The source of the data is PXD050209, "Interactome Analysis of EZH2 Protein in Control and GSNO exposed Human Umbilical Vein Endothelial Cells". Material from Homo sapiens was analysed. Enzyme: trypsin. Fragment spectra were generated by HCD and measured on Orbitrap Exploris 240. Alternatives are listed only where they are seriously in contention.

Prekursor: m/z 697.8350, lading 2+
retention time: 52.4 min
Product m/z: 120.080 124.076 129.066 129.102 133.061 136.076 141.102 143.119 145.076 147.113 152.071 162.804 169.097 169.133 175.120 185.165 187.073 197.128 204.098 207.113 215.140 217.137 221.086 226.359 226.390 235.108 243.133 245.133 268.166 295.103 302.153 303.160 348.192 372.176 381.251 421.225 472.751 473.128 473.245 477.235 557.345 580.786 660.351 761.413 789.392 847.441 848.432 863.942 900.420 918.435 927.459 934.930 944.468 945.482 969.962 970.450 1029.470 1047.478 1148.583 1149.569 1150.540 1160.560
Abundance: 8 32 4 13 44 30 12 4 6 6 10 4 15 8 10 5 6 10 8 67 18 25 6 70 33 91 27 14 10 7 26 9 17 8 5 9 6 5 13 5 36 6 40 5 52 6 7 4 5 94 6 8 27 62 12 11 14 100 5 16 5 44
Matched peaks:
175.12: y1 +R
557.35: y5
660.35: y6 +C
789.39: y7 +E
918.44: y8 +E
1047.48: y9 +E
1160.56: y10 +L
580.79: y10^2
235.11: b2 +AY
348.19: b3 +L
477.24: b4 +E
900.42: y8-H2O
1029.47: y9-H2O
207.11: a2
141.10: PA-CO internal
169.10: PA internal
197.13: TL-H2O internal
215.14: TL internal
243.13: LE internal
372.18: LEE internal
136.08: imm(Y)
Top candidate: AYLEEECPATLR
Est. probability: 99%
PTMs: none; Elemental formula: C60H95N15O21S; Theoretical neutral mass: 1393.6548 Da; Precursor mass error: +0.5 ppm; Share of listed intensity explained: 55%; Backbone bonds with an ion: 7 of 11; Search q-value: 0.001; Protein match: Zinc-alpha-2-glycoprotein (AZGP1, P25311); Protein's organism: Homo sapiens; Order not fixed by the main ion series: A1-Y2, P8-L11